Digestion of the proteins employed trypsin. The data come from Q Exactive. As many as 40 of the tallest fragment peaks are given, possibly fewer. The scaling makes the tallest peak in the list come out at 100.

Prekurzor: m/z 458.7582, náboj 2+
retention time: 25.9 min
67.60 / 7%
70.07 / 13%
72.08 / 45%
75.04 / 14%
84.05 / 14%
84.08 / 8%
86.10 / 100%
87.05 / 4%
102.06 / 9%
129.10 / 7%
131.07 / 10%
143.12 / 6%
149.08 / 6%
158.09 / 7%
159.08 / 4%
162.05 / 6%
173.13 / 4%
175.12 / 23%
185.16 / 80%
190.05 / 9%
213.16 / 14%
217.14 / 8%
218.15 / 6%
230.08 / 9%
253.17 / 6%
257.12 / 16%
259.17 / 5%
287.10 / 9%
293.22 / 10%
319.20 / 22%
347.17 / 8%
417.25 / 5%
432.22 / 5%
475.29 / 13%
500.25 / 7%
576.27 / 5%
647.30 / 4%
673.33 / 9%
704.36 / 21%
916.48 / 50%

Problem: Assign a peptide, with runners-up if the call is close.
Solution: LVNDGVTAK
Probability: 0.98

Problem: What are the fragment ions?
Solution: 218.15 y(2)+, 319.20 y(3)+, 475.29 y(5)+, 704.36 y(7)+, 213.16 b(2)+, 129.10 y(1)-H2O+, 185.16 a(2)+, 230.08 internal-ND, 287.10 internal-NDG, 72.08 immonium V, 84.08 immonium K-NH3, 86.10 immonium L/I